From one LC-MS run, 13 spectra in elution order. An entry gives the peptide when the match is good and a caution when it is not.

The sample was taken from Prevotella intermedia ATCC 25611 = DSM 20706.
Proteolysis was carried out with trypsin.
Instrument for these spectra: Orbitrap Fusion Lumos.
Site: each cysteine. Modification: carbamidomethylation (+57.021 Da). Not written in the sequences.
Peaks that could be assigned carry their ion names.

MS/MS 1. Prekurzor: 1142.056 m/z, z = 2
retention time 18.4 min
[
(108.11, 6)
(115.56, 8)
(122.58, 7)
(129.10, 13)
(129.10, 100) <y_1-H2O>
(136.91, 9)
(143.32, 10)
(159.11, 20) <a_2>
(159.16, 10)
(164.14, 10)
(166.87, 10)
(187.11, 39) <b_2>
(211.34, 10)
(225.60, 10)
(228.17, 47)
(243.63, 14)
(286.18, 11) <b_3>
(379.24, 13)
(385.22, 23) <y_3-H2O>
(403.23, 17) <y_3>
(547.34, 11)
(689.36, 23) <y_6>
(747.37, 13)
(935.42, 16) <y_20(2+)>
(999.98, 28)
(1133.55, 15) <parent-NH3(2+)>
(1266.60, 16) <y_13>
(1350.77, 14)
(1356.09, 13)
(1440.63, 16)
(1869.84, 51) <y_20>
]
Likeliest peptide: SVVKPSGTSSSSSASSSASAQQQK
Match confidence: good
Competing matches: none in contention

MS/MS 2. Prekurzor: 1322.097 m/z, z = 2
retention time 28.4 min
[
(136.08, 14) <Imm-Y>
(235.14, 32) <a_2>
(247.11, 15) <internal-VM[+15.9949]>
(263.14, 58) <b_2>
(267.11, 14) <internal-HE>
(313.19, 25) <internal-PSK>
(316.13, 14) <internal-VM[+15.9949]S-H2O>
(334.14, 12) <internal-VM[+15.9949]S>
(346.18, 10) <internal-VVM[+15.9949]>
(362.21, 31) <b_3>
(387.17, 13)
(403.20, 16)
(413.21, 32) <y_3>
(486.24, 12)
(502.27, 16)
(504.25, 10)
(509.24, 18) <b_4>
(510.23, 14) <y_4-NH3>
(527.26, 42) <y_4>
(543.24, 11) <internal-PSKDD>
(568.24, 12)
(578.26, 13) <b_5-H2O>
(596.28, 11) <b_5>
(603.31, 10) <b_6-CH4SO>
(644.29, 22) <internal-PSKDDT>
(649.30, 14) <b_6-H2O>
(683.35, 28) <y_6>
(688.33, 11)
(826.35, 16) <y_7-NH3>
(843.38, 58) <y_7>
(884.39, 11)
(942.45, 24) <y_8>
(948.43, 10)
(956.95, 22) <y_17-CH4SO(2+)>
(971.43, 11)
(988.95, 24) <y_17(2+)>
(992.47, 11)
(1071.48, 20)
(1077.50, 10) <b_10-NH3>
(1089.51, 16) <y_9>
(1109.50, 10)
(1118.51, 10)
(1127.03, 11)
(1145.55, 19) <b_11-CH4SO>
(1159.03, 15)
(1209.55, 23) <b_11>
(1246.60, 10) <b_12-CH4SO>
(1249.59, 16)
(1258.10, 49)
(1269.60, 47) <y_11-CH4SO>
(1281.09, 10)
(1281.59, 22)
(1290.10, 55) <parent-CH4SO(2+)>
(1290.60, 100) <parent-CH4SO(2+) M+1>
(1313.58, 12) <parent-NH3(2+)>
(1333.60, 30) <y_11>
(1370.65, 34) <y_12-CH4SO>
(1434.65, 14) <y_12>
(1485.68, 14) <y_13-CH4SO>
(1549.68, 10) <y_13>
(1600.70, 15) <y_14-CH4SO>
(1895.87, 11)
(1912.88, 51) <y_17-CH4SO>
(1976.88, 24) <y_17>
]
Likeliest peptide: YVVM[+15.9949]SAPSKDDTPM[+15.9949]FVCGVNHEK
Match confidence: firm
Competing matches: none in contention

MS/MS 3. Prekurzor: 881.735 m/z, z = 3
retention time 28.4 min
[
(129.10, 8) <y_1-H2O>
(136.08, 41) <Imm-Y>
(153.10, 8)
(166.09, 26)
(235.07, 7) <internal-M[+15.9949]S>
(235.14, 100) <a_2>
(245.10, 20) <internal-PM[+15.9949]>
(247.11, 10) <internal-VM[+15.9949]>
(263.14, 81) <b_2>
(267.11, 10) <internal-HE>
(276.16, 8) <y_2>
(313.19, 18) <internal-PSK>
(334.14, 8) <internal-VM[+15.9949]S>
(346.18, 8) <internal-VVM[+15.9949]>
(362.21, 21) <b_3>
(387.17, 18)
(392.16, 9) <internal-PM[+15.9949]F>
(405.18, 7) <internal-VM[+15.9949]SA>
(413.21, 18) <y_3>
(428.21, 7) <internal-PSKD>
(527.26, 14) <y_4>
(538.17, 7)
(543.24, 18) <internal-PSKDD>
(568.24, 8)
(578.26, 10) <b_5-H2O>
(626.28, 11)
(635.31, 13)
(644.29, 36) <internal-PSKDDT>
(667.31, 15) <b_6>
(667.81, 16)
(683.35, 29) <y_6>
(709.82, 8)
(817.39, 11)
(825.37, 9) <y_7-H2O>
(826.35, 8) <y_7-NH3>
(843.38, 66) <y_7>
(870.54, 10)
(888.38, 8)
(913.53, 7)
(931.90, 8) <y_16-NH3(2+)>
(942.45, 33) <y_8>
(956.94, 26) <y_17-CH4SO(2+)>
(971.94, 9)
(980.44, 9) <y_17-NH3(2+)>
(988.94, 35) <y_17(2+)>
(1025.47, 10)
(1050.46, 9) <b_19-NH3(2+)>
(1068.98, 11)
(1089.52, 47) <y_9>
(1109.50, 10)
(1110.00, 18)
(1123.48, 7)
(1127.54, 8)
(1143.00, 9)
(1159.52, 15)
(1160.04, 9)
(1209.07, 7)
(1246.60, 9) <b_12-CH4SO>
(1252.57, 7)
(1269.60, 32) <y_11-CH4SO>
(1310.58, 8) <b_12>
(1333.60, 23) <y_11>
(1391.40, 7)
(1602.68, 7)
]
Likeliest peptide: YVVM[+15.9949]SAPSKDDTPM[+15.9949]FVCGVNHEK
Match confidence: firm
Competing matches: none in contention

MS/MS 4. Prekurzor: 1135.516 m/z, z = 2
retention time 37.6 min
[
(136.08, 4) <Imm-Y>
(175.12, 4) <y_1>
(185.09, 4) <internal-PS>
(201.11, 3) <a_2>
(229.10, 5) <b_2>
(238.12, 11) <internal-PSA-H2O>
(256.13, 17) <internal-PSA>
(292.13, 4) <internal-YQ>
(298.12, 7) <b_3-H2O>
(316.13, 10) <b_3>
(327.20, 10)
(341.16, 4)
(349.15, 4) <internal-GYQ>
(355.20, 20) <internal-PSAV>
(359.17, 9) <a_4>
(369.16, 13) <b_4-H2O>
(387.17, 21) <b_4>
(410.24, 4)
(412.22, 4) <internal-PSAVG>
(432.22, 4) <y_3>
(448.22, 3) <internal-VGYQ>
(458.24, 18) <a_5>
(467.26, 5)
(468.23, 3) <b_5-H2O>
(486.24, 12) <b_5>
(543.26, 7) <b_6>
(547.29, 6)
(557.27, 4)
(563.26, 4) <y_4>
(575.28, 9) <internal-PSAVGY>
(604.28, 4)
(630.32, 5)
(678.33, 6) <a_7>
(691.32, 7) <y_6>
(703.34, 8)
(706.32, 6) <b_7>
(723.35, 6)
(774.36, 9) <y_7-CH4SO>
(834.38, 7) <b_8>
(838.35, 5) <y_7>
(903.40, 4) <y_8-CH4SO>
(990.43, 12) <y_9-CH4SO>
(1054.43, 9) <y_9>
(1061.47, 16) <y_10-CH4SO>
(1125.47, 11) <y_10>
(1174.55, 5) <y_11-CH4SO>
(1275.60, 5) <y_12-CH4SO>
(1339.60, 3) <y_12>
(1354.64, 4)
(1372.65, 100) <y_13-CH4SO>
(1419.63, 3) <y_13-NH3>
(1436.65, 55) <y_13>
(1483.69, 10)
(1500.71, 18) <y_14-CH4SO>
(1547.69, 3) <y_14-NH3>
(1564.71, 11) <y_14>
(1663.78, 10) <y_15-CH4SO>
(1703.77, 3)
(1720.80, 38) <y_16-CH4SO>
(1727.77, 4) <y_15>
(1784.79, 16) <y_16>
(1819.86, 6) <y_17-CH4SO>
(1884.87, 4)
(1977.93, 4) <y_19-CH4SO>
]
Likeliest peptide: MPSAVGYQPTLASEM[+15.9949]GAMQER
Match confidence: firm
Competing matches: none in contention

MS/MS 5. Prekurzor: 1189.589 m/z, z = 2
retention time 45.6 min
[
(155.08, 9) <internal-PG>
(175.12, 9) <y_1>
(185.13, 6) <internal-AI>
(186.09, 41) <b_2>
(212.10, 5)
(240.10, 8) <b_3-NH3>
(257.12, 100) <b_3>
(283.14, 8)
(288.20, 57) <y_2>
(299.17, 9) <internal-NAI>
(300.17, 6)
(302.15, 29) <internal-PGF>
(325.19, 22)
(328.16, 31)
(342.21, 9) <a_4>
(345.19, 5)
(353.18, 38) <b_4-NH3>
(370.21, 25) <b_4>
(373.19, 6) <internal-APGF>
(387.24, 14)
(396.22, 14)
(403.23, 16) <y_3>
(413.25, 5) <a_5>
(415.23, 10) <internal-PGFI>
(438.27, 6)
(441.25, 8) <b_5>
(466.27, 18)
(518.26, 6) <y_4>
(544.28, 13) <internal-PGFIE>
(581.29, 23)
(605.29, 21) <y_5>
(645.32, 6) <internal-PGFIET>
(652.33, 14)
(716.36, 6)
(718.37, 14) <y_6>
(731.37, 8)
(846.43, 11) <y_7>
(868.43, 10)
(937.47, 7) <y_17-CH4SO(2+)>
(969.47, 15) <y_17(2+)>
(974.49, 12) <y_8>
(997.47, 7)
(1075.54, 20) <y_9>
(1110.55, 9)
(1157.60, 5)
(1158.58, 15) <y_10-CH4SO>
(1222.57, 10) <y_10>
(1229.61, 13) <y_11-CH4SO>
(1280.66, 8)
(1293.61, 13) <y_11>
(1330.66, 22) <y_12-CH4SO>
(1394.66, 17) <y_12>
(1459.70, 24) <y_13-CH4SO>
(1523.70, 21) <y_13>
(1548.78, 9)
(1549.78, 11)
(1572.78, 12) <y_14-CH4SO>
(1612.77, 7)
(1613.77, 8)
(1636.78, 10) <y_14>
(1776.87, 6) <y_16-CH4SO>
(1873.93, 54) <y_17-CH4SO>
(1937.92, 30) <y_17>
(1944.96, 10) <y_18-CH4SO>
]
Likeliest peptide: ANAIAPGFIETAM[+15.9949]TQQLSDDIR
Match confidence: firm
Competing matches: none in contention

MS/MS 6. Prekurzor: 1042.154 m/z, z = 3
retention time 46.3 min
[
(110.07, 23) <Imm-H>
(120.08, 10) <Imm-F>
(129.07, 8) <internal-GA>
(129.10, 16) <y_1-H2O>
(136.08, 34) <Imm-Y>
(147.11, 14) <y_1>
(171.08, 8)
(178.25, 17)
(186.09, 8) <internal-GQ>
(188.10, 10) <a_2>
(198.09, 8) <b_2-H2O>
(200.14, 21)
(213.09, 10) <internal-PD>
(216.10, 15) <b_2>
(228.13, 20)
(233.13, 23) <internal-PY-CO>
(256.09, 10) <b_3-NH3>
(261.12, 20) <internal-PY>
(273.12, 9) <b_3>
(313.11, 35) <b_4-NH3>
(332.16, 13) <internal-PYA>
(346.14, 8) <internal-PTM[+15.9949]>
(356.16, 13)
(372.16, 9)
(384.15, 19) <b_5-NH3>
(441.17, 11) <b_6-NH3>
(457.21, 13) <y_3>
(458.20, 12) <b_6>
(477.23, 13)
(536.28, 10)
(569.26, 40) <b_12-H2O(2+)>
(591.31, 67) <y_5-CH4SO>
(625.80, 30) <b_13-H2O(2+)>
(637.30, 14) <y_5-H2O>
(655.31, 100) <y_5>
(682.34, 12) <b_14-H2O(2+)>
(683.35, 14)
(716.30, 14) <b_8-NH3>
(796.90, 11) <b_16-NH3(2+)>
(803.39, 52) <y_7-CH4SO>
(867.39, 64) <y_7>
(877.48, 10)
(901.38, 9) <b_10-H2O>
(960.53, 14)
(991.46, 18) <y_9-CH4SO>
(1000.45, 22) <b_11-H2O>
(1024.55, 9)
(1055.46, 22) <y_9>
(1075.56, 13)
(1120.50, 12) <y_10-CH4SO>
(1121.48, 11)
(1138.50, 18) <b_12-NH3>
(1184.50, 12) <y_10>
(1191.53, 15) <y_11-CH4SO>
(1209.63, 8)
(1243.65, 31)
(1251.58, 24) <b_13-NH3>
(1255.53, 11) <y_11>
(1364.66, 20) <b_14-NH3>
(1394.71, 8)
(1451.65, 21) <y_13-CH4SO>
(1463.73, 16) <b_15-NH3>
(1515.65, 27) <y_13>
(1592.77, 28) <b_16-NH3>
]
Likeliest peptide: QSGGAGQFGEVHLIVEPYAEGMPDPTM[+15.9949]YK
Match confidence: good
Competing matches: none in contention

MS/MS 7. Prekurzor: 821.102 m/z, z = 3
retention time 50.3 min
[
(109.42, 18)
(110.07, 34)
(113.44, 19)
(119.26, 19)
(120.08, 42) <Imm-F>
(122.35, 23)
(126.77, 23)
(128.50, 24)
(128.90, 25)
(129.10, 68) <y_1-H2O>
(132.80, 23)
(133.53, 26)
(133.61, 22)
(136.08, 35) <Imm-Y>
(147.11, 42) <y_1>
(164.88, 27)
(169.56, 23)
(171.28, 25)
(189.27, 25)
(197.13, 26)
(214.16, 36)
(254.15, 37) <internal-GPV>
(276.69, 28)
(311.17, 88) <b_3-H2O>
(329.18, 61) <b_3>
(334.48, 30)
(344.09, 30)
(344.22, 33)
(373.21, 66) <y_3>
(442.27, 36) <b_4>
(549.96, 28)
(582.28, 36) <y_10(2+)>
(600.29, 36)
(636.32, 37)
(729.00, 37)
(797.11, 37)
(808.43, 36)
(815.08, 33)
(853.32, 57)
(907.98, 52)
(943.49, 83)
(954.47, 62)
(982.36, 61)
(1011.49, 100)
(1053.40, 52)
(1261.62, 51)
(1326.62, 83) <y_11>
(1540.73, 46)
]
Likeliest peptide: ISQIIGPVIDVYFDVKGEDPEK
Match confidence: good
Competing matches: none in contention

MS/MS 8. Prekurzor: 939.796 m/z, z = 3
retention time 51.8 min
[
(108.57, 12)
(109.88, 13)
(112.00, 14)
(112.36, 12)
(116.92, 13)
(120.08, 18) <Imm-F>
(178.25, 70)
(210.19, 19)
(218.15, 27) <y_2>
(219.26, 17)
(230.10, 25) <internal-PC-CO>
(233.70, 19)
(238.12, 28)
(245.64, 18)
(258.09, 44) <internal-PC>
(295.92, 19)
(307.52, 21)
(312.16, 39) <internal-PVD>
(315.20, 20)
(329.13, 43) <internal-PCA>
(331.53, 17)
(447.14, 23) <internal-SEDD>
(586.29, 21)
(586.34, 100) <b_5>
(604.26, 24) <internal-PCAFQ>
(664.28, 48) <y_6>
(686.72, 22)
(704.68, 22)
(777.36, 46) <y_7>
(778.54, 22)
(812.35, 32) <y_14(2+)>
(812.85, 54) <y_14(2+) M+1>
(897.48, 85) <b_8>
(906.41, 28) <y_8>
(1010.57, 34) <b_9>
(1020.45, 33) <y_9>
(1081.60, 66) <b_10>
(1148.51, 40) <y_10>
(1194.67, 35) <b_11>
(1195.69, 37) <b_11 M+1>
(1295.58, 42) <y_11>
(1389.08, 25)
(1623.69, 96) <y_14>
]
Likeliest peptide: KAWSIPVDIALPCAFQNELSEDDAK
Match confidence: firm
Competing matches: none in contention

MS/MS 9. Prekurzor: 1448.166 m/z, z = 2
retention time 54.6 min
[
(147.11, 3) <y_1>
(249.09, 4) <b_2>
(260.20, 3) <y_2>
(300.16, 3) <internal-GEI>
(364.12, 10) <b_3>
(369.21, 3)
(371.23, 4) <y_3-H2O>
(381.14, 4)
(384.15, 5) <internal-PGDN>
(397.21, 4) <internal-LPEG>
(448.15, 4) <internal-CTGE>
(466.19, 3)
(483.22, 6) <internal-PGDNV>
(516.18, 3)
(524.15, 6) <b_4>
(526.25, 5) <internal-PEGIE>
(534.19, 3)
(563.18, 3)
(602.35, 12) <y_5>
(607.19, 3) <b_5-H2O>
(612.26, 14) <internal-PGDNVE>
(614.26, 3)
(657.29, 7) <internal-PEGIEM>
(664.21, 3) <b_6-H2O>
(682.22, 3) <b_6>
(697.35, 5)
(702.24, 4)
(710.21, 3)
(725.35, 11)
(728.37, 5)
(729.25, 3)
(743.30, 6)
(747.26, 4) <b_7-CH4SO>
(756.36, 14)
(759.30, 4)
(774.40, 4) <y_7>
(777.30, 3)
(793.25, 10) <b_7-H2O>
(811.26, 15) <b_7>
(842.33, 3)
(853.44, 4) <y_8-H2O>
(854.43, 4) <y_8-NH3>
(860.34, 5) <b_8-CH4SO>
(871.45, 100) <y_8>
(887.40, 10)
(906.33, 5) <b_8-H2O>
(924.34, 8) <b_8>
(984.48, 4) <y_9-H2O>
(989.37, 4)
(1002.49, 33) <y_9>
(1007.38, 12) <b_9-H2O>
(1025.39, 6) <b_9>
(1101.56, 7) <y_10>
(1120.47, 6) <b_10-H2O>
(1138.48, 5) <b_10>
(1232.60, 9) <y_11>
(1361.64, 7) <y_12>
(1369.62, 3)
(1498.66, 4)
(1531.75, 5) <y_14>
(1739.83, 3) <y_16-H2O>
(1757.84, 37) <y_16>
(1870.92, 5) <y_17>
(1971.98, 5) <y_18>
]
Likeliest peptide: TM[+15.9949]DCTGEITLPEGIEMVMPGDNVEIK
Match confidence: firm
Competing matches: none in contention

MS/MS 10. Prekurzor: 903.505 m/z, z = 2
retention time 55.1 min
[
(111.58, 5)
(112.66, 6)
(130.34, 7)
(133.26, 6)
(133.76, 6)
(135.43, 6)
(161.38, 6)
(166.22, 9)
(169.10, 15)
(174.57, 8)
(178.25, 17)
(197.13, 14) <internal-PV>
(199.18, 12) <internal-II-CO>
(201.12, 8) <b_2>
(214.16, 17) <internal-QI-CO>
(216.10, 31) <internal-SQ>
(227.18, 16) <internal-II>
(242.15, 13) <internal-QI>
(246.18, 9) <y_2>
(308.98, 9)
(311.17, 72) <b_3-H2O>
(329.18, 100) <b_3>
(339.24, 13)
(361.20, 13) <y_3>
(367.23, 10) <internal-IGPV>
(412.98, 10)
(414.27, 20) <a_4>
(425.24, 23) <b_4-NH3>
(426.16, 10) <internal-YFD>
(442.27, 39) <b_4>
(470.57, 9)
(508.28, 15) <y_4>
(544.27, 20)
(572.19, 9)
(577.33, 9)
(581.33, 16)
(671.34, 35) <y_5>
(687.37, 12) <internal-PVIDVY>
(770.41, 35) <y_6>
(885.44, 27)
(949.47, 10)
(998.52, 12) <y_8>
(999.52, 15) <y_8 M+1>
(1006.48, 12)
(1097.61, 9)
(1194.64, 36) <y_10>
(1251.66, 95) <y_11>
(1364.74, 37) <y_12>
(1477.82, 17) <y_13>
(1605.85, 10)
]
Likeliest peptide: ISQIIGPVIDVYFDVK
Match confidence: firm
Competing matches: none in contention

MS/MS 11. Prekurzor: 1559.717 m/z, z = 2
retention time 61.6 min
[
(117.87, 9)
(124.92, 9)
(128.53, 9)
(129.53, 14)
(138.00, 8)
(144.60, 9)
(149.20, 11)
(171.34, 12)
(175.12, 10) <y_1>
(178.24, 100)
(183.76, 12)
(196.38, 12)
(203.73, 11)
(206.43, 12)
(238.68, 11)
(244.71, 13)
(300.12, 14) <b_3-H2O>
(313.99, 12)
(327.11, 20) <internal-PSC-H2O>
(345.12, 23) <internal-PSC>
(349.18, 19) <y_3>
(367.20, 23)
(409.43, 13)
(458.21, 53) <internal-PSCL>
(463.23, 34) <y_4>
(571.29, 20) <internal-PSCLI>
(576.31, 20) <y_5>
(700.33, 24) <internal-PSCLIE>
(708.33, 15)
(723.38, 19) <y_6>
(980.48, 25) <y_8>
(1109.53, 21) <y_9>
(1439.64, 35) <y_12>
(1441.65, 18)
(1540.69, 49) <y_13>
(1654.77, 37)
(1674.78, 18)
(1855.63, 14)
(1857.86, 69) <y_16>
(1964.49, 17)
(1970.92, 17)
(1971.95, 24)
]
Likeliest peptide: ETSMPSCLIELGFITSNEEEQFLNSSR
Match confidence: good
Competing matches: none in contention

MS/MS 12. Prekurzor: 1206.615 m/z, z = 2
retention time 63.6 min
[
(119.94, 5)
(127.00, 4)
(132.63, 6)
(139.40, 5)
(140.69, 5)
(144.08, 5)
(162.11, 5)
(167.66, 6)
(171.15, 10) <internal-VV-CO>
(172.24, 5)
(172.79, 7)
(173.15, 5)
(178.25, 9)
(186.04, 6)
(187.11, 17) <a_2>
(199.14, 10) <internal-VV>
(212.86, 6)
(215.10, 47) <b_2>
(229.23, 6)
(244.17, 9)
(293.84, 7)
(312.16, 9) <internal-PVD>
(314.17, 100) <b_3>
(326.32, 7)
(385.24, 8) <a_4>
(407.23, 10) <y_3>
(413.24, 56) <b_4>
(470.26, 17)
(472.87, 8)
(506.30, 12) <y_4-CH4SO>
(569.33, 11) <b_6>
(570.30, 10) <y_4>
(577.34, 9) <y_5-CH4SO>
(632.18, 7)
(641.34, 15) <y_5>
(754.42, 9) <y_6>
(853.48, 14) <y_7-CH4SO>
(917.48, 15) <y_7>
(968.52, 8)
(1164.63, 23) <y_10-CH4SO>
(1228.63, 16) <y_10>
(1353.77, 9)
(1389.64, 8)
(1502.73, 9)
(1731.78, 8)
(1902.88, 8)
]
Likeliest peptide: DVVVVGINDLCPVDYLAYM[+15.9949]LK
Match confidence: firm
Competing matches: none in contention

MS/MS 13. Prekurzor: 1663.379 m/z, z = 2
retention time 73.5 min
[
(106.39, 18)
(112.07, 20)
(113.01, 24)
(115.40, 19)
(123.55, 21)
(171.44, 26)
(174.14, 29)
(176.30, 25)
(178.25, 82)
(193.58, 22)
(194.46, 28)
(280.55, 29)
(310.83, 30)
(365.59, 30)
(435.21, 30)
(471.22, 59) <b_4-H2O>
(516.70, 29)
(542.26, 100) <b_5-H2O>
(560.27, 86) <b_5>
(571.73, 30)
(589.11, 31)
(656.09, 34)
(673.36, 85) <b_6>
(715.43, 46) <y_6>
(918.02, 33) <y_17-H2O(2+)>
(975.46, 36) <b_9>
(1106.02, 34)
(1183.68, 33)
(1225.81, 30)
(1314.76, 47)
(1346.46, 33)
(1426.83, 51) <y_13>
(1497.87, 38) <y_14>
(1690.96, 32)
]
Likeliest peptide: [-17.0265]-QYITAIMNGEVNGVQNLALSQGNVILQVLDK
Match confidence: tentative
Competing matches: none in contention